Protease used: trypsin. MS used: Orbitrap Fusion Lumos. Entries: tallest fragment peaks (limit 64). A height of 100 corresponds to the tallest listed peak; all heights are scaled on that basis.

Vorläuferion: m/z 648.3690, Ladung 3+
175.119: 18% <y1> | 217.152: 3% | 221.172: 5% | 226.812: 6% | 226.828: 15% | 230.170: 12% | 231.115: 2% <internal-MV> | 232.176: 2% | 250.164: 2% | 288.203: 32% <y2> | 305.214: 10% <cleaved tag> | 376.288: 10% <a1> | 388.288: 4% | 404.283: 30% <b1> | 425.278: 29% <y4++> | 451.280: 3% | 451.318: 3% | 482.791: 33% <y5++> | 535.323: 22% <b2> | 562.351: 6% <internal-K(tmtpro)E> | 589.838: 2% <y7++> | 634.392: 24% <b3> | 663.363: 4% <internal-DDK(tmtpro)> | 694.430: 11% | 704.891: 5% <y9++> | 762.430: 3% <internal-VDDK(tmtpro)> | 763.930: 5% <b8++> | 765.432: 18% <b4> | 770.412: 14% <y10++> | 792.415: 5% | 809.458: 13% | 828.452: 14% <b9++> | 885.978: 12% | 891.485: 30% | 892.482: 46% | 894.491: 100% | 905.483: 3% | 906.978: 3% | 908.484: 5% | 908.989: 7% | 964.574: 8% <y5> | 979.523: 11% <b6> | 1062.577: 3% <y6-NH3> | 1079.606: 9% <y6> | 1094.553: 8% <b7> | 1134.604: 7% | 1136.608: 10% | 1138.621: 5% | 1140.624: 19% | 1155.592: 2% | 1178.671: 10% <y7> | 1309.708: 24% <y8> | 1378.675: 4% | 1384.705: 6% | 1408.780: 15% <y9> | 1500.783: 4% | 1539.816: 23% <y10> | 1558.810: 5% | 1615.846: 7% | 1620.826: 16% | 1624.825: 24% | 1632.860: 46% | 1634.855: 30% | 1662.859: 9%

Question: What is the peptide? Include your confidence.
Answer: (tmtpro)-VMVMVDDK(tmtpro)ELR, probability 99%